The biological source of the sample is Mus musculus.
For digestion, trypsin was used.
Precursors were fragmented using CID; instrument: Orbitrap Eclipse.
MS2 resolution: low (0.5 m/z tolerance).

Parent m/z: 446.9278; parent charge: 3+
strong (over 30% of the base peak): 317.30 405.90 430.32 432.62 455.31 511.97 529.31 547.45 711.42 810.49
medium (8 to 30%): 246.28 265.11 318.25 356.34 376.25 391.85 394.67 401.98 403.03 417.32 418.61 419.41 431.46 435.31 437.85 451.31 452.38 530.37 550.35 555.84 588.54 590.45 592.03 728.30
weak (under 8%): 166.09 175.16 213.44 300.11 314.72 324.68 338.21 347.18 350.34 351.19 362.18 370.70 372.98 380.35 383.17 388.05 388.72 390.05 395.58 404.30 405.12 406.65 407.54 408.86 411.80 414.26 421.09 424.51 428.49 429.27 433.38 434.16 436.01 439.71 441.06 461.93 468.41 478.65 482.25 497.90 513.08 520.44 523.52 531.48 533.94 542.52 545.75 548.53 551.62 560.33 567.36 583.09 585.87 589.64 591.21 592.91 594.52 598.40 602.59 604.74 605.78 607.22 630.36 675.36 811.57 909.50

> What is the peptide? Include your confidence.
* (tmtpro)-FSGDVVLAAR - 99%

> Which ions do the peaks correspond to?
175.16: y1, 246.28: y2, 317.30: y3, 430.32: y4, 529.31: y5, 265.11: y5 2+, 314.72: y6 2+, 711.42: b4, 356.34: b4 2+, 810.49: b5, 405.90: b5 2+, 909.50: b6, 455.31: b6 2+, 511.97: b7 2+, 547.45: b8 2+, 391.85: y8-H2O 2+, 435.31: y9-H2O 2+, 431.46: y4 13C, 530.37: y5 13C, 811.57: b5 13C

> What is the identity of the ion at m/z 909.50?
It is b6 at m/z 909.50: the first 6 residues (FSGDVV), charge 1+.